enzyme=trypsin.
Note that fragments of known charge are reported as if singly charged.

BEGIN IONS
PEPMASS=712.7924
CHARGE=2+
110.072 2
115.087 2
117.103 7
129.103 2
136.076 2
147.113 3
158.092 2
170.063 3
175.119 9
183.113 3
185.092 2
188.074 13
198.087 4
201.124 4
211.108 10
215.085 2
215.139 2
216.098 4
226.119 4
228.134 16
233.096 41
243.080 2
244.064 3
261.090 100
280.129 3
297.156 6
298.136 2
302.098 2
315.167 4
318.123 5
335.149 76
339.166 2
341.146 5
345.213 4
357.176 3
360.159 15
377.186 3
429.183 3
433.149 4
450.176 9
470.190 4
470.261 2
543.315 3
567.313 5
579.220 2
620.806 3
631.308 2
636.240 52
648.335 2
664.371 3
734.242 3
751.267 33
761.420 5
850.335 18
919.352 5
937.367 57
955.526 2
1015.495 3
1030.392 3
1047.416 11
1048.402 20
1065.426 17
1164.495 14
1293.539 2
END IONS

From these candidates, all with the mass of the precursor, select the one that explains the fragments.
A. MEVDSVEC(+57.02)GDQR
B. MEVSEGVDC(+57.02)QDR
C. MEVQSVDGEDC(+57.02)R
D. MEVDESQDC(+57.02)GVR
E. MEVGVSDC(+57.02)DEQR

Selected: C, MEVQSVDGEDC(+57.02)R.

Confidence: secure, 99%
Assignments: b2 = 261.090; y2 = 335.149; y8 = 937.367; y5 = 636.240; a2 = 233.096; y6 = 751.267; y9-NH3 = 1048.402; y7 = 850.335; y9 = 1065.426; int(VQ) = 228.134; b3 = 360.159; y10 = 1164.495; y9-H2O = 1047.416; y3 = 450.176; y1 = 175.119; int(VQS-H2O) = 297.156; y2-NH3 = 318.123; y8-H2O = 919.352; int(VQS) = 315.167; y3-NH3 = 433.149; int(QS-H2O) = 198.087; int(QS) = 216.098; int(EVQ) = 357.176; y6-NH3 = 734.242; int(DGE) = 302.098; int(EVQ-H2O) = 339.166; y11 = 1293.539; y1-NH3 = 158.092; b2-H2O = 243.080; y4 = 579.220